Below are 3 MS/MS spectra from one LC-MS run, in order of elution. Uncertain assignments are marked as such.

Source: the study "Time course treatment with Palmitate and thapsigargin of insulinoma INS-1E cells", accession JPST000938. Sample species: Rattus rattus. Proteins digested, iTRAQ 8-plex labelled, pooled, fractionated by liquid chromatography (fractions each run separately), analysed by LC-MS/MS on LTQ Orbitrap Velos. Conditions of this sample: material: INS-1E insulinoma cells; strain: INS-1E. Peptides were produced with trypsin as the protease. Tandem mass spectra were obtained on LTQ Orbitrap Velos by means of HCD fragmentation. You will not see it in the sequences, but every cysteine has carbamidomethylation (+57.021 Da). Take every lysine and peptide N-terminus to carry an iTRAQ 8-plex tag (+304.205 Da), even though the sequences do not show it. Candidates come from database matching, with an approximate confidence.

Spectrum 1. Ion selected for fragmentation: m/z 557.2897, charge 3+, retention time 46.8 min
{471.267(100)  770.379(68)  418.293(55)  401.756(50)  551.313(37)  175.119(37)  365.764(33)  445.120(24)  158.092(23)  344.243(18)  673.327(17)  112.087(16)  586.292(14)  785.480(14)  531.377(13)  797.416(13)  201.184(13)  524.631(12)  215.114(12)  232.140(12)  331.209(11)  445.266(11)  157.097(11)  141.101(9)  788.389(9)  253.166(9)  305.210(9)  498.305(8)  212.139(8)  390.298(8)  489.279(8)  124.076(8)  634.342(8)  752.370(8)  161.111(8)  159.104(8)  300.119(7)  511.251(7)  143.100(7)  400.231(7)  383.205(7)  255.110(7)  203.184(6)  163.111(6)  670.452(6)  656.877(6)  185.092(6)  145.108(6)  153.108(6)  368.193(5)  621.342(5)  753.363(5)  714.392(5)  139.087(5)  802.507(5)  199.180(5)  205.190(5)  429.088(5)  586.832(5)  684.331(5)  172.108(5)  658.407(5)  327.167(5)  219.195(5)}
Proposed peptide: LLRDPSDAS(+79.97)VGR (99%)
Mods: phosphorylation on S9; Order taken from the database: P5-D7
What each peak is: 471.27 = y5-H3PO4, 770.38 = y8-H3PO4, 418.29 = b1, 401.76 = b4^2, 551.31 = b7^2, 175.12 = y1, 158.09 = y1-NH3, 344.24 = b3^2, 673.33 = y7-H3PO4, 112.09 = immonium R-NH3, 586.29 = y6-H3PO4, 785.48 = b4-NH3, 531.38 = b2, 524.63 = prec-H3PO4^3, 215.11 = y2-NH3, 232.14 = y2, 331.21 = y3, 157.10 = int. VG, 305.21 = cleaved tag, 390.30 = a1, 300.12 = int. DPS, 400.23 = y4-H3PO4, 670.45 = b3-NH3, 185.09 = int. PS, 621.34 = b9-H3PO4^2, 802.51 = b4, 586.83 = b8^2

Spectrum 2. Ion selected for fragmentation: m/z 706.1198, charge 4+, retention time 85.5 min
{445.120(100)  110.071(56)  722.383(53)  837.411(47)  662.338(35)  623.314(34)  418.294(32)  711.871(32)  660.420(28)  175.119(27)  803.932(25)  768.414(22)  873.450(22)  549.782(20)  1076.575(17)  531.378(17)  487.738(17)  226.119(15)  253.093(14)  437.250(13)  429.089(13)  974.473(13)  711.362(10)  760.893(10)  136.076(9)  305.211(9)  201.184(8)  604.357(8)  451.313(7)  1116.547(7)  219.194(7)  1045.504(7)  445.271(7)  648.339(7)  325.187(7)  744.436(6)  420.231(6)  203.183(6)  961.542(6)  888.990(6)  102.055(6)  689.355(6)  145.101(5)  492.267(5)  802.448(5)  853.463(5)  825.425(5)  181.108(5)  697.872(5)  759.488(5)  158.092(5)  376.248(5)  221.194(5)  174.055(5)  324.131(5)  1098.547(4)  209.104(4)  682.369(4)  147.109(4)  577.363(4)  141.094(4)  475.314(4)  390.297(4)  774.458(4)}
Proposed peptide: unassigned

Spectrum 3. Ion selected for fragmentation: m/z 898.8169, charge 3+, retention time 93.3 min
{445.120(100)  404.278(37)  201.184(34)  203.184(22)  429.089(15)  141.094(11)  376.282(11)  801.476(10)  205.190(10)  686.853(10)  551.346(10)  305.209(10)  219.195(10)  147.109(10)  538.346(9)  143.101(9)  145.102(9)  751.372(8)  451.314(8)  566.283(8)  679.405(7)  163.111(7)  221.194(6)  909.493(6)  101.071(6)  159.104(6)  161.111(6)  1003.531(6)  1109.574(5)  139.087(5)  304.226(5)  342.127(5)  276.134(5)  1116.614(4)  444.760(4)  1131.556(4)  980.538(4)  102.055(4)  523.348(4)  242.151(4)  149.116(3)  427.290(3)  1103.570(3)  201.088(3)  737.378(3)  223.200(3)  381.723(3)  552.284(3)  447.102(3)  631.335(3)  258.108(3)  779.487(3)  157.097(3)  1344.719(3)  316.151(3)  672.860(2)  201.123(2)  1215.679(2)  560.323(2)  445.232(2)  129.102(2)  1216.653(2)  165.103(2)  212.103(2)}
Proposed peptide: VFQTEAELQEVISDLQSK plus a sodium ion in place of a proton (+21.982 Da), site not determined (90%)
What each peak is: 404.28 = b1, 376.28 = a1, 551.35 = b2, 305.21 = cleaved tag, 538.35 = y2, 451.31 = y1, 679.41 = b3, 909.49 = b5, 101.07 = immonium Q, 1003.53 = y6, 1109.57 = b7, 1116.61 = y7, 980.54 = b6, 102.06 = immonium E, 523.35 = a2, 779.49 = y4, 1344.72 = y9, 672.86 = y9^2, 1215.68 = y8